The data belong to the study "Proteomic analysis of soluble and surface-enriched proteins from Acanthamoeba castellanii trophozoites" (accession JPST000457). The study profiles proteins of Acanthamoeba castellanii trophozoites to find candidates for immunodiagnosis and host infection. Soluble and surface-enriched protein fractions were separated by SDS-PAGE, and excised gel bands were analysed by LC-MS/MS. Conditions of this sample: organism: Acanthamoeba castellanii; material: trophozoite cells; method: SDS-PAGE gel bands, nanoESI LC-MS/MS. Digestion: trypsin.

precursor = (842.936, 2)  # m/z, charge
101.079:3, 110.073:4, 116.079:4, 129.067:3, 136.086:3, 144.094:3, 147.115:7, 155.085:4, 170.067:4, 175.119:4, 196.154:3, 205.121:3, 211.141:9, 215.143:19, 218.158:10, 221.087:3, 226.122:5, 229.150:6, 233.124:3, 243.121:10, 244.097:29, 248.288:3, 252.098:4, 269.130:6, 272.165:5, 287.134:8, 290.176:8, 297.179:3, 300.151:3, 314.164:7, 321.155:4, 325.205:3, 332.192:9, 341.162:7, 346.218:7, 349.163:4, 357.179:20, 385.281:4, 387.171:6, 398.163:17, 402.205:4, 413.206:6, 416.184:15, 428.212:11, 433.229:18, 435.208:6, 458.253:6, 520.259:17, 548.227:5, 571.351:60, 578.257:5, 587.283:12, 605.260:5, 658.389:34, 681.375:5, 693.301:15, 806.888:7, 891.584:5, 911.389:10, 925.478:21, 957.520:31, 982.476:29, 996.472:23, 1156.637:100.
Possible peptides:
#1 ATNELAQLDASPLAE(+14.02)K (90%)
PTMs: methylation on E15
Formula: C72H121N19O27
Monoisotopic mass: 1683.8679 Da
Bond coverage: 8 of 15
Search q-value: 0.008
Observed mass: 1683.857 Da
Residues the ladder does not order: A1-N3, A6-Q7, L8-A10, P12-A14
Assignments: y1+ 147.115; b2-H2O+ 155.085; b3-H2O+ 269.130; y2-H2O+ 272.165; b3+ 287.134; y2+ 290.176; int NEL 357.179; b4+ 416.184; y5+ 571.351; y6+ 658.389; y9+ 957.520; y11+ 1156.637